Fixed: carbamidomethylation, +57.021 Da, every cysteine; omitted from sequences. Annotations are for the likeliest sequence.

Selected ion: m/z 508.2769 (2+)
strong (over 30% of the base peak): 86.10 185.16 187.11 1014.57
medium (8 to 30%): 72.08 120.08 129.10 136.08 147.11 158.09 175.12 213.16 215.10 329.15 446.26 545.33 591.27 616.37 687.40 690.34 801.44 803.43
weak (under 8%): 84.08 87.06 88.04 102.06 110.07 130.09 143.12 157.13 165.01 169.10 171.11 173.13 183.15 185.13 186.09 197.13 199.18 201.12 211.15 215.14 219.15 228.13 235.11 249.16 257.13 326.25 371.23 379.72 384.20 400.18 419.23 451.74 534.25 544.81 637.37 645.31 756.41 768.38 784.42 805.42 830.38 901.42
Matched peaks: 72.08: Imm-V; 84.08: Imm-K-NH3; 86.10: Imm-L/I; 87.06: Imm-N; 88.04: a1+; 129.10: y1-H2O+; 130.09: y1-NH3+; 143.12: int AV-CO; 147.11: y1+; 158.09: int NA-CO; 171.11: int AV; 186.09: int NA; 187.11: a2+; 215.10: b2+; 228.13: int AVG; 257.13: int NAA; 329.15: b3+; 371.23: y3-H2O+; 400.18: b4+; 446.26: y4+; 545.33: y5+; 616.37: y6+; 687.40: y7+; 784.42: y8-NH3+; 801.44: y8+
Leading candidate: DVNAAVGT(+27.99)IK (high)
Formula: C43H74N12O16 | Monoisotopic mass: 1014.5346 Da | Mass error: +4.6 ppm | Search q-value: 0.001

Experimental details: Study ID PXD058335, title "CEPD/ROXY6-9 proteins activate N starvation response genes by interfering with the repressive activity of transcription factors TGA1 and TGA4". Sample from Arabidopsis thaliana. The sample: strain: Col-0; material: root; treatment: biotin 150 µM, 1 h; extract: streptavidin pull-down of biotinylated proteins. The protease used was trypsin. Spectrometer: Q Exactive HF. Multiply charged fragments may be listed at their singly charged m/z, since the data were charge-deconvoluted.